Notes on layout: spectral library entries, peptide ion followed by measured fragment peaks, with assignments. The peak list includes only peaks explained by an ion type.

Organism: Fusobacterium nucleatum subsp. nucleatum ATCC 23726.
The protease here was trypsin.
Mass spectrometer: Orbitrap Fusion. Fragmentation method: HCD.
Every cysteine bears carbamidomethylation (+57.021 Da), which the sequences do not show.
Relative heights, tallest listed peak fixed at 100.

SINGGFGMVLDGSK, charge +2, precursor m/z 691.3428
• 120.0807|11 = immonium F
• 129.1023|6 = y1-H2O
• 130.0862|3 = y1-NH3
• 144.0767|3 = int NG-CO
• 147.1128|8 = y1
• 172.0717|15 = int NG
• 173.1285|100 = a2
• 201.1235|16 = b2
• 228.1342|3 = int IN
• 229.0933|12 = int NGG
• 234.1450|4 = y2
• 288.1380|5 = int GMV
• 291.1666|25 = y3
• 315.1667|3 = b3
• 406.1937|18 = y4
• 501.2675|3 = y5-H2O
• 519.2778|28 = y5
• 618.3460|16 = y6
• 749.3862|8 = y7
• 806.4083|31 = y8
• 953.4758|11 = y9
• 1010.4973|8 = y10
• 1067.5184|15 = y11
• 1164.5334|5 = y12-NH3
• 1181.5603|12 = y12
Estimated probability: 0.99

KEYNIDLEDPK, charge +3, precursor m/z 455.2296
• 129.1024|32 = y1-H2O
• 130.0864|15 = y1-NH3
• 136.0758|22 = immonium Y
• 147.1129|31 = y1
• 201.1237|16 = int ID-CO
• 226.1554|16 = y2-H2O
• 229.1186|11 = int ID
• 240.1347|10 = b2-H2O
• 244.1660|100 = y2
• 258.1453|7 = b2
• 421.2088|7 = b3
• 518.2251|27 = b4-NH3
• 535.2517|10 = b4
• 601.3198|10 = y5
• 716.3472|8 = y6
Estimated probability: 0.99

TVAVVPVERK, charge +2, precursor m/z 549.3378
• 129.1023|16 = y1-H2O
• 130.0863|5 = y1-NH3
• 143.1180|9 = int VA-CO
• 147.1129|9 = y1
• 171.1130|15 = int VA
• 173.1286|91 = a2
• 201.1236|57 = b2
• 270.1817|6 = int VAV
• 272.1610|58 = b3
• 303.2145|6 = y2
• 314.6931|16 = y5(2+)
• 343.2344|12 = a4
• 353.2194|5 = b4-H2O
• 371.2296|18 = b4
• 611.3524|11 = y5-NH3
• 628.3785|100 = y5
• 727.4474|39 = y6
• 826.5153|22 = y7
• 897.5525|68 = y8
Estimated probability: 0.99